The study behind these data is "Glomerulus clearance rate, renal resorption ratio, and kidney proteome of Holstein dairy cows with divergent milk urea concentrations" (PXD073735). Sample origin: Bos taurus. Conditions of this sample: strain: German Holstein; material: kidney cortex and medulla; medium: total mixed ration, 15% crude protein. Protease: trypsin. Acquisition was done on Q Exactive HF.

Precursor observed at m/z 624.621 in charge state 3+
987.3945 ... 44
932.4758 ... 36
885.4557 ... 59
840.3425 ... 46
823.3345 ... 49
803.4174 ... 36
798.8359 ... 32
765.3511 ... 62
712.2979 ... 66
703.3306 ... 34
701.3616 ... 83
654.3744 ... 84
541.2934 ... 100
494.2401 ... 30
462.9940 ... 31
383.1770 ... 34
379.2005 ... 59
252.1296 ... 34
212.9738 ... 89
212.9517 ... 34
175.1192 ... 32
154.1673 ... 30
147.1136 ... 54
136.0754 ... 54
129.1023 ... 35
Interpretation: GRPMVISSGM[+15.9949]QSMDTMK
How sure: 0.90
Other candidates: none in contention
Calculated mass: 1870.8409 Da
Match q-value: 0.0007
Protein's organism: Bos taurus
Stretches of unproven order: G1-V5, S7-G9, S12-D14, T15-M16
Ion assignments:
129.1023: y1-H2O
147.1136: y1
379.2005: y3
541.2934: b5
654.3744: b6
712.2979: y6
823.3345: y7-NH3
840.3425: y7
885.4557: b9
987.3945: y8